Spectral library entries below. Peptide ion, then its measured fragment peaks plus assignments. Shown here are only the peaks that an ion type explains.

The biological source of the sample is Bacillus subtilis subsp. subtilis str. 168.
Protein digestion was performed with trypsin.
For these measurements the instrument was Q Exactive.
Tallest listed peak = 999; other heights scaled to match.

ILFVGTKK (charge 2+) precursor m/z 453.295
Masse 792.501, Int. 143 [y7];
Masse 679.412, Int. 662 [y6];
Masse 532.345, Int. 130 [y5];
Masse 433.276, Int. 229 [y4];
Masse 287.172, Int. 60 [int. GTK];
Masse 275.207, Int. 113 [y2];
Masse 227.176, Int. 408 [b2];
Masse 199.180, Int. 999 [a2];
Masse 147.113, Int. 194 [y1];
Masse 130.086, Int. 59 [y1-NH3];
Masse 129.102, Int. 528 [y1-H2O];
Masse 120.081, Int. 292 [immonium F]
Probability correct: 0.99